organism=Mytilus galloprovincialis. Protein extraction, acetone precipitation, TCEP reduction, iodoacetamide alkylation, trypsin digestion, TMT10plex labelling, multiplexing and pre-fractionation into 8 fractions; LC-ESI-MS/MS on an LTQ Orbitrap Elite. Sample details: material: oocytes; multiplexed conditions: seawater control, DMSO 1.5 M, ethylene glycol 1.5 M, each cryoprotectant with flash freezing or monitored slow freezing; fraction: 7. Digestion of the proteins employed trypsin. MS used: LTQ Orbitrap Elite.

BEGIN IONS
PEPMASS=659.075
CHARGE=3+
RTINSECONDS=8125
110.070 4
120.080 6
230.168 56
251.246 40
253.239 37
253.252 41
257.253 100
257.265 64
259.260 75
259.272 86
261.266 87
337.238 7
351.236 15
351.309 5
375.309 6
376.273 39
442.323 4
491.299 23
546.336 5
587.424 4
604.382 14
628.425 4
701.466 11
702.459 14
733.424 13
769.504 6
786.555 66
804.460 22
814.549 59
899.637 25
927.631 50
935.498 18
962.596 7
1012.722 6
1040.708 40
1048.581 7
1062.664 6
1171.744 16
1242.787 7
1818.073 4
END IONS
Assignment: [+229.1629]-K[+229.1629]NLLLMAEIDK[+229.1629] (firm, 99%)
Mods: a TMT 6/10/11-plex tag on the N-terminus, a TMT 6/10/11-plex tag on K1 and a TMT 6/10/11-plex tag on K11 | Formula: C81[13C]12H162N17[15N]3O23S | Theoretical neutral mass: 1974.2156 Da | Cleavages seen: 10 of 10 | Protein: VWFD domain-containing protein (MGAL_10B075027, A0A8B6DL53) | Residues: 494-504 | Organism: Mytilus galloprovincialis | Measured neutral mass: 1974.203 Da | Stretches of unproven order: none
Marked peaks:
786.555: a(3)
814.549: b(3)
230.168: whole tag
927.631: b(4)
1040.708: b(5)
376.273: y(1)
899.637: a(4)
491.299: y(2)
804.460: y(5)
935.498: y(6)
1171.744: b(6)
351.236: b(2)^2+
604.382: y(3)
733.424: y(4)
701.466: b(2)
1048.581: y(7)
1242.787: b(7)
1012.722: a(5)
587.424: b(1)